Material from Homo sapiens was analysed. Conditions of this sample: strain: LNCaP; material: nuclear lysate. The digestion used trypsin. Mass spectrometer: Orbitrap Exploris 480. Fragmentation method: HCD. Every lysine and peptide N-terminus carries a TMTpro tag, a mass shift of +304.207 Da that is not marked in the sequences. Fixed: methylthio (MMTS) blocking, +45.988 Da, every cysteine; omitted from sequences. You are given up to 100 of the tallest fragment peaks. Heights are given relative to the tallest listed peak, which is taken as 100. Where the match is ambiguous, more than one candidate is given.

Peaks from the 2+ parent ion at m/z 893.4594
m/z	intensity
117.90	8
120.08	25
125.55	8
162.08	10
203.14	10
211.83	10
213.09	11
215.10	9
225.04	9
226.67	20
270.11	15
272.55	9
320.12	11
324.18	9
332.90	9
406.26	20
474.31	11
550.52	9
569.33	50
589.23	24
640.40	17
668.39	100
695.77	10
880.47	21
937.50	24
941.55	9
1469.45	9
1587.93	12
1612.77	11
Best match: TYVPDGFGDIVDAL - probable, 90%
Modified residues: only the fixed ones
Monoisotopic mass: 1784.9157 Da
Explained intensity: 67%
Cleavages seen: 6 of 13
Organism: Homo sapiens
Observed mass: 1784.904 Da
Peptide ends: one end was not made by the enzyme
Peak assignments:
* 668.39 = b3
* 569.33 = b2
* 120.08 = imm. F
* 937.50 = b6
* 589.23 = internal PDGFGD
* 880.47 = b5
* 406.26 = b1
* 640.40 = a3
* 270.11 = internal PDG
* 320.12 = internal DGF
* 213.09 = internal PD
* 203.14 = y2
* 215.10 = internal VD